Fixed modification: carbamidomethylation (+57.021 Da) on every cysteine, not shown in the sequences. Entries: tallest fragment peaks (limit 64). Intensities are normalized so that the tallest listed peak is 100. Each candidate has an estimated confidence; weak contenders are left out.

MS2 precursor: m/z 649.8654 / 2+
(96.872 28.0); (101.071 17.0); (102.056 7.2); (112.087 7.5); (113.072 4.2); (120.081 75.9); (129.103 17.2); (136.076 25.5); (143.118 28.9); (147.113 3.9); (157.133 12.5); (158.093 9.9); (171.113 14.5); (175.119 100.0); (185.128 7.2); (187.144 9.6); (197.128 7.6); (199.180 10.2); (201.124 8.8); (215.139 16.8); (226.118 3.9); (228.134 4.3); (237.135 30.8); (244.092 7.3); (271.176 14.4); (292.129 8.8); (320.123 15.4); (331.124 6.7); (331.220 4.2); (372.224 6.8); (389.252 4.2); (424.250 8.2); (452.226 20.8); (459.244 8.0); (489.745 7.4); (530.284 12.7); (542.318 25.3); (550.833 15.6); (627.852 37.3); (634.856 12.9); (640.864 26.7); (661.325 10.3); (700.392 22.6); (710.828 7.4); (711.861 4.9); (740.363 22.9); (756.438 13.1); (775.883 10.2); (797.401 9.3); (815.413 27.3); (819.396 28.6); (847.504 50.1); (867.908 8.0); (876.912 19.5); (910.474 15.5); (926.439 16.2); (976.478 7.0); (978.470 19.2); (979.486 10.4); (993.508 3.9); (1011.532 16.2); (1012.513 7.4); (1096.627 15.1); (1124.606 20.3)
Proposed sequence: [Gln->pyro-Glu]-QSPRPTFLTLR
Conf.: near certain
Mods: cyclisation to pyroglutamate on the N-terminus
Theoretical neutral mass: 1297.7143 Da
Explained intensity: 42%
Observed mass: 1297.716 Da
Order taken from the database: Q1-S2, P3-R4, P5-F7
Peak assignments:
101.07,imm Q
112.09,imm R-17
120.08,imm F
158.09,y1-17
175.12,y1
271.18,y2-17
372.22,y3-17
389.25,y3
424.25,y7(2+)
452.23,b4
542.32,y9-17(2+)
550.83,y9(2+)
640.86,precursor-18(2+)
797.40,b7
847.50,y7
910.47,b8
993.51,b9-18
1011.53,b9
1124.61,b10

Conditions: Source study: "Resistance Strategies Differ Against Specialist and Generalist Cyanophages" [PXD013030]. Recorded for this sample: organism: Synechococcus; treatment: cyanophage infection. enzyme=trypsin. The measurements used Q Exactive as the mass spectrometer and HCD for fragmentation.